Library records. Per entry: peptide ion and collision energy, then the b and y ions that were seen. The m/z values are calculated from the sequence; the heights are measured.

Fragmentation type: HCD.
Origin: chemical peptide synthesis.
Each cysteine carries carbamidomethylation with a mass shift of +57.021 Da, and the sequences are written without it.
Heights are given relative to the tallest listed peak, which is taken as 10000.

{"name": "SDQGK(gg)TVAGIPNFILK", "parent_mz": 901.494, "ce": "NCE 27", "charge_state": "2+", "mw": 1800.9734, "peak_list": [[147.113, 500, "y(1)+"], [203.066, 200, "b(2)+"], [260.197, 1000, "y(2)+"], [331.125, 400, "b(3)+"], [373.281, 600, "y(3)+"], [388.146, 400, "b(4)+"], [520.349, 400, "y(4)+"], [630.284, 2400, "b(5)+"], [634.392, 200, "y(5)+"], [641.823, 200, "b(12)++"], [707.924, 400, "y(12)++"], [715.357, 600, "b(13)++"], [731.332, 700, "b(6)+"], [731.445, 10000, "y(6)+"], [736.435, 700, "y(13)++"], [771.899, 100, "b(14)++"], [800.464, 600, "y(14)++"], [830.400, 1700, "b(7)+"], [857.978, 100, "y(15)++"], [958.459, 500, "b(9)+"], [972.588, 6401, "y(9)+"], [1172.704, 5000, "y(11)+"], [1282.639, 100, "b(12)+"], [1414.842, 300, "y(12)+"], [1429.707, 300, "b(13)+"], [1471.863, 500, "y(13)+"], [1542.791, 300, "b(14)+"], [1655.875, 100, "b(15)+"]]}

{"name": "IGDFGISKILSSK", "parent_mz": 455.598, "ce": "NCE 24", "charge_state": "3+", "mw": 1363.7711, "peak_list": [[171.113, 300, "b(2)+"], [321.177, 200, "y(3)+"], [434.261, 200, "y(4)+"], [466.792, 400, "y(9)++"], [490.230, 200, "b(5)+"], [540.327, 1300, "y(10)++"], [547.345, 200, "y(5)+"], [597.840, 1400, "y(11)++"], [626.351, 10000, "y(12)++"], [762.472, 500, "y(7)+"], [932.578, 200, "y(9)+"]]}

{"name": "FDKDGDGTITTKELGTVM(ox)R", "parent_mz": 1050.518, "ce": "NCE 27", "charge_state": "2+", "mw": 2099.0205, "peak_list": [[506.225, 3333, "b(4)+"], [678.273, 6665, "b(6)+"], [692.376, 1666, "y(6)+"], [797.909, 5000, "y(15)++"], [821.419, 1666, "y(7)+"], [855.422, 1666, "y(16)++"], [919.470, 10000, "y(17)++"], [949.426, 1666, "b(9)+"], [1151.609, 3333, "y(10)+"], [1422.762, 3333, "y(13)+"]]}

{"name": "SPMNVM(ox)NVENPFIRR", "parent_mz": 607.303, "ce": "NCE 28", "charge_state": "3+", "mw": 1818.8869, "peak_list": [[175.119, 600, "y(1)+"], [185.092, 2400, "b(2)+"], [316.133, 500, "b(3)+"], [344.716, 500, "y(5)++"], [401.738, 1600, "y(6)++"], [430.175, 1100, "b(4)+"], [466.259, 600, "y(7)++"], [515.793, 500, "y(8)++"], [529.244, 600, "b(5)+"], [572.815, 1700, "y(9)++"], [646.332, 5498, "y(10)++"], [676.279, 100, "b(6)+"], [688.425, 300, "y(5)+"], [695.867, 4299, "y(11)++"], [752.888, 10000, "y(12)++"], [790.322, 100, "b(7)+"], [802.468, 200, "y(6)+"], [818.408, 9399, "y(13)++"], [823.395, 300, "b(14)++"], [866.935, 700, "y(14)++"]]}

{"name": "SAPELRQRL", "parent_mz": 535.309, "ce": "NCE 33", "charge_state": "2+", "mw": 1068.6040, "peak_list": [[132.102, 857, "y(1)+"], [159.076, 4570, "b(2)+"], [256.129, 571, "b(3)+"], [286.685, 3428, "y(4)++"], [288.203, 1143, "y(2)+"], [343.227, 10000, "y(5)++"], [385.172, 571, "b(4)+"], [416.262, 2571, "y(3)+"], [456.275, 9712, "y(7)++"], [469.762, 4570, "b(8)++"], [491.793, 1428, "y(8)++"], [572.363, 571, "y(4)+"], [654.357, 1143, "b(6)+"], [685.447, 571, "y(5)+"], [782.416, 1143, "b(7)+"], [814.489, 571, "y(6)+"], [911.542, 2000, "y(7)+"]]}

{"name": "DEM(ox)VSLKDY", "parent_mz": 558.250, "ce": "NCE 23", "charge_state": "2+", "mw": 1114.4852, "peak_list": [[182.081, 2500, "y(1)+"], [245.077, 2600, "b(2)+"], [297.108, 3701, "y(2)+"], [392.112, 7500, "b(3)+"], [425.203, 3999, "y(3)+"], [436.215, 4900, "y(7)++"], [467.713, 1300, "b(8)++"], [491.181, 3101, "b(4)+"], [500.736, 600, "y(8)++"], [538.287, 2200, "y(4)+"], [578.213, 1300, "b(5)+"], [625.319, 10000, "y(5)+"], [691.297, 900, "b(6)+"], [724.388, 5898, "y(6)+"], [819.392, 500, "b(7)+"], [871.423, 3899, "y(7)+"], [934.419, 2900, "b(8)+"]]}

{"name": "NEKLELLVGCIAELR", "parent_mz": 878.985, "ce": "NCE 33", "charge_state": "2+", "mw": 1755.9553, "peak_list": [[175.119, 1200, "y(1)+"], [244.093, 2000, "b(2)+"], [288.203, 2200, "y(2)+"], [372.188, 1500, "b(3)+"], [417.246, 500, "y(3)+"], [485.272, 4199, "b(4)+"], [488.283, 800, "y(4)+"], [601.367, 500, "y(5)+"], [614.314, 2700, "b(5)+"], [727.398, 2100, "b(6)+"], [757.442, 2000, "y(13)++"], [761.397, 1200, "y(6)+"], [818.419, 10000, "y(7)+"], [840.483, 1400, "b(7)+"], [917.487, 8398, "y(8)+"], [939.551, 900, "b(8)+"], [996.572, 100, "b(9)+"], [1030.571, 7300, "y(9)+"], [1143.655, 5298, "y(10)+"], [1272.698, 6802, "y(11)+"], [1385.782, 4900, "y(12)+"], [1513.877, 400, "y(13)+"]]}

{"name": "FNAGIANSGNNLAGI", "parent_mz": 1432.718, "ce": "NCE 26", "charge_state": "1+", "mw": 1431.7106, "peak_list": [[333.156, 400, "b(3)+"], [390.177, 800, "b(4)+"], [487.287, 200, "y(5)+"], [503.261, 1100, "b(5)+"], [574.298, 1400, "b(6)+"], [601.330, 300, "y(6)+"], [658.352, 800, "y(7)+"], [688.341, 1899, "b(7)+"], [745.384, 5098, "y(8)+"], [775.373, 3101, "b(8)+"], [832.395, 1000, "b(9)+"], [859.427, 5801, "y(9)+"], [930.464, 6699, "y(10)+"], [946.438, 2300, "b(10)+"], [1060.481, 4399, "b(11)+"], [1100.569, 2800, "y(12)+"], [1171.607, 3000, "y(13)+"], [1173.565, 10000, "b(12)+"], [1244.602, 6899, "b(13)+"], [1285.650, 400, "y(14)+"], [1301.623, 1801, "b(14)+"]]}

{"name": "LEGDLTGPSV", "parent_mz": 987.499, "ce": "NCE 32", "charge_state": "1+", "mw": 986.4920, "peak_list": [[205.118, 900, "y(2)+"], [243.134, 2000, "b(2)+"], [300.155, 1000, "b(3)+"], [302.171, 10000, "y(3)+"], [359.193, 5298, "y(4)+"], [415.182, 5000, "b(4)+"], [460.240, 4600, "y(5)+"], [528.266, 800, "b(5)+"], [573.324, 700, "y(6)+"], [629.314, 1801, "b(6)+"], [686.336, 2100, "b(7)+"], [745.373, 300, "y(8)+"], [783.388, 200, "b(8)+"], [870.420, 300, "b(9)+"]]}

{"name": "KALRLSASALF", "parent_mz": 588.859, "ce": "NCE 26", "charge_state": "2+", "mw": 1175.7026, "peak_list": [[166.086, 1801, "y(1)+"], [279.170, 1400, "y(2)+"], [414.259, 300, "b(8)++"], [449.777, 4700, "b(9)++"], [469.325, 100, "b(4)+"], [506.319, 10000, "b(10)++"], [582.409, 100, "b(5)+"], [669.441, 100, "b(6)+"], [740.478, 300, "b(7)+"], [827.510, 300, "b(8)+"], [898.547, 3201, "b(9)+"], [977.578, 200, "y(9)+"], [1011.631, 1400, "b(10)+"], [1048.615, 300, "y(10)+"]]}

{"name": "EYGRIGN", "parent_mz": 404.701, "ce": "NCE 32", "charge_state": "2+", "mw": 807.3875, "peak_list": [[133.061, 3667, "y(1)+"], [190.082, 1777, "y(2)+"], [303.166, 555, "y(3)+"], [340.180, 111, "y(6)++"], [459.267, 555, "y(4)+"], [506.236, 333, "b(4)+"], [516.289, 10000, "y(5)+"], [679.352, 1222, "y(6)+"]]}

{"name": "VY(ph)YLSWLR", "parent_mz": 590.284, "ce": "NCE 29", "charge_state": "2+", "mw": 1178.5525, "peak_list": [[175.119, 1700, "y(1)+"], [288.203, 1899, "y(2)+"], [343.105, 6001, "b(2)+"], [474.282, 2300, "y(3)+"], [506.169, 3701, "b(3)+"], [561.314, 4700, "y(4)+"], [619.253, 500, "b(4)+"], [674.398, 3301, "y(5)+"], [706.285, 300, "b(5)+"], [837.462, 10000, "y(6)+"], [1080.491, 5400, "y(7)+"]]}